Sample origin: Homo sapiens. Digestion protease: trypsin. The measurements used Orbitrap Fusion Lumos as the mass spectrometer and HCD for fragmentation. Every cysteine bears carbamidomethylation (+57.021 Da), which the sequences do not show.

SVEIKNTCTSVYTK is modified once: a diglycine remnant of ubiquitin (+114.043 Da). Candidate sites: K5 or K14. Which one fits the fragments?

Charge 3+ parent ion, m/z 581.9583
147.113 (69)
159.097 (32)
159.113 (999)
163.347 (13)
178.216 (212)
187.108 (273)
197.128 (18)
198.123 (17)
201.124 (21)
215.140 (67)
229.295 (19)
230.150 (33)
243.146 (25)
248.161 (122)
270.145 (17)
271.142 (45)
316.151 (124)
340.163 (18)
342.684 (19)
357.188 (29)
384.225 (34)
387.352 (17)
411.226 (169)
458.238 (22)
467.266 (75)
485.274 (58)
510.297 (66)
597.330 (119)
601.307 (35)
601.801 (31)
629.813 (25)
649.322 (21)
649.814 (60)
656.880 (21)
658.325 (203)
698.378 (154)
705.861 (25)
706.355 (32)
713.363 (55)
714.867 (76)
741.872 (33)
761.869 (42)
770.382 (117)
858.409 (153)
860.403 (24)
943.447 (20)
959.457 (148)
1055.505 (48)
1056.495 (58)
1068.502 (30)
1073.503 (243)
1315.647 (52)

The modification is on K5: SVEIK[GG]NTCTSVYTK. The evidence from y6 at 698.378, y7 at 858.409 and y8 at 959.457 fits K5 and not K14.

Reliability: firm
Peaks accounted for:
ion	m/z
y1	147.11
a2	159.11
b2	187.11
y2-H2O	230.15
y2	248.16
b3	316.15
y3	411.23
int K[GG]NT	458.24
int EIK[GG]-H2O	467.27
int EIK[GG]	485.27
y4	510.30
y5	597.33
y10-H2O^2+	649.32
y10-NH3^2+	649.81
y10^2+	658.33
y6	698.38
y11-H2O^2+	705.86
y11-NH3^2+	706.36
y11^2+	714.87
y12-H2O^2+	770.38
y7	858.41
y8	959.46
y9	1073.50
y10	1315.65